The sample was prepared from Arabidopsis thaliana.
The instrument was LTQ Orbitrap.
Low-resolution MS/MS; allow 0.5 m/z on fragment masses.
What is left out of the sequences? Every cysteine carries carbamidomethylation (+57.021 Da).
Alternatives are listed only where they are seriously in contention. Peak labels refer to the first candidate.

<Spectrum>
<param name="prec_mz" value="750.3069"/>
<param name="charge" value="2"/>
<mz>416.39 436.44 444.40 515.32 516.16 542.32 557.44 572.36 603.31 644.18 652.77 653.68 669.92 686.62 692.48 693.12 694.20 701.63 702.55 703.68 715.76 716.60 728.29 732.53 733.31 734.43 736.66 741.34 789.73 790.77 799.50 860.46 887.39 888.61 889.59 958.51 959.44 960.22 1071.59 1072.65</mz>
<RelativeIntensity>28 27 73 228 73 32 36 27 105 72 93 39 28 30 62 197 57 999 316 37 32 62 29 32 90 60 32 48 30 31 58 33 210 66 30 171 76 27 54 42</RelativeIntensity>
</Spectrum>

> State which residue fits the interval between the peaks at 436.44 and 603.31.
For a gap of 166.87, the match is serine (S) with phosphorylation, with residue mass 167.00.

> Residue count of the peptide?
Its length is 13 residues.

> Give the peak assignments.
436.44 y3 | 603.31 y4 | 887.39 y7 | 958.51 y8 | 1071.59 y9 | 693.12 y11^2+ | 542.32 b5 | 732.53 y6-H3PO4 | 860.46 y8-H3PO4 | 444.40 b5-H3PO4 | 515.32 b6-H3PO4 | 572.36 b7-H3PO4 | 799.50 b9-H3PO4 | 701.63 prec-H3PO4^2+ | 741.34 prec-H2O^2+ | 516.16 b6-H3PO4 isotope | 959.44 y8 isotope | 1072.65 y9 isotope

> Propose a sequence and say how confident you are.
GGS(ph)FLAGNLS(ph)FNR 0.99

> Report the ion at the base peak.
m/z 701.63 is prec-H3PO4^2+: the whole peptide after loss of phosphoric acid.